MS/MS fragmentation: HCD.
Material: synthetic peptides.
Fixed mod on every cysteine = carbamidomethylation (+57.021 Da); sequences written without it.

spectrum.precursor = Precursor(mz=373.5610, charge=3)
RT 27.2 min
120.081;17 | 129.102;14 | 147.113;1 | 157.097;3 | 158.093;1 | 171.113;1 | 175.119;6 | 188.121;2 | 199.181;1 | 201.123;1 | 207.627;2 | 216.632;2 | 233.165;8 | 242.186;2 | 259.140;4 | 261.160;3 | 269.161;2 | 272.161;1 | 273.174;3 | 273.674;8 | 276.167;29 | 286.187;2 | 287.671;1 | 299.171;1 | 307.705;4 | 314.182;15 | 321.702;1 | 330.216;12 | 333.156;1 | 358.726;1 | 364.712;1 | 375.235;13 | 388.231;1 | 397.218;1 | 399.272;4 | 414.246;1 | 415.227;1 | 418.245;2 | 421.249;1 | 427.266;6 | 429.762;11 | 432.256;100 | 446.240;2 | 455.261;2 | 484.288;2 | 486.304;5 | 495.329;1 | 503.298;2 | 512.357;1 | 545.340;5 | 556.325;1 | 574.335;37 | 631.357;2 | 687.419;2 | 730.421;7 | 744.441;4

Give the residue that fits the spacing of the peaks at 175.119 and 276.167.
Gap of 101.048 observed, consistent with residue mass 101.048 for threonine (T).

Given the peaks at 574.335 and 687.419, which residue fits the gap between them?
Difference 113.084, in line with leucine or isoleucine (L/I) (residue mass 113.084).

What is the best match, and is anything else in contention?
FLKGGALGVTR
Probability correct: 99%

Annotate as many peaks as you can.
- 175.119: y1+
- 276.167: y2+
- 375.235: y3+
- 188.121: y3++
- 432.256: y4+
- 216.632: y4++
- 545.340: y5+
- 273.174: y5++
- 730.421: y8+
- 429.762: y9++
- 486.304: y10++
- 261.160: b2+
- 503.298: b5+
- 574.335: b6+
- 287.671: b6++
- 687.419: b7+
- 744.441: b8+
- 158.093: y1-NH3+
- 259.140: y2-NH3+
- 414.246: y4-H2O+
- 415.227: y4-NH3+
- 207.627: y4-H2O++
- 421.249: y9-NH3++
- 556.325: b6-H2O+
- 233.165: a2+
- 129.102: internal GV-CO
- 157.097: internal GV
- 171.113: internal LG
- 201.123: internal VT
- 242.186: internal LK
- 299.171: internal GGAL
- 314.182: internal KGGA
- 120.081: imm(F)